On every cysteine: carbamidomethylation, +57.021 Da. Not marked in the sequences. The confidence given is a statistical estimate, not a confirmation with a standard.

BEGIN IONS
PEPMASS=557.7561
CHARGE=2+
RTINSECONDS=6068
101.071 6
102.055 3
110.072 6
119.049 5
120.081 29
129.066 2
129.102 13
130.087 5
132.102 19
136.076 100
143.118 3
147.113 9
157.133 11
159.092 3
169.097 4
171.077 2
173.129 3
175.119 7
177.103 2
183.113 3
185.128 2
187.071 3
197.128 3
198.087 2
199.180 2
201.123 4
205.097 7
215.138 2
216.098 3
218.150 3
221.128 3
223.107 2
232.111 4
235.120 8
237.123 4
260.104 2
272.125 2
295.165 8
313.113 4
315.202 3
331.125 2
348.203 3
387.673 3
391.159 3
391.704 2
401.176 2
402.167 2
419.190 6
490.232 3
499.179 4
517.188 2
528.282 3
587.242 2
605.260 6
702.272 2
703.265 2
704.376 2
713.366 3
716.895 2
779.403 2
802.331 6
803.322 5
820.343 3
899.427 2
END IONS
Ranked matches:
  FGVDADNTYI | 0.99
Mass error: -0.2 ppm
Backbone bonds with an ion: 6 of 9
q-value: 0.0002
Organism: Mus musculus
Neutral mass: 1113.498 Da
Matched peaks: y1 at 132.102; y2 at 295.165; b2 at 205.097; b4 at 419.190; b5 at 490.232; b6 at 605.260; b8 at 820.343; b4-18 at 401.176; b6-18 at 587.242; b7-17 at 702.272; b8-18 at 802.331; b8-17 at 803.322; a2 at 177.103; int(DA) at 187.071; int(NT-18) at 198.087; int(NT) at 216.098; int(GVD) at 272.125; int(DNT-18) at 313.113; int(DNT) at 331.125; immonium F at 120.081; immonium Y at 136.076

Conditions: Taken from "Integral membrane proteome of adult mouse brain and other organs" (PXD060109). The sample derives from Mus musculus. Experimental condition: genotype: wild type; material: intestine; extract: integral membrane fraction (carbonate-extracted); time: adult. The protease here was trypsin.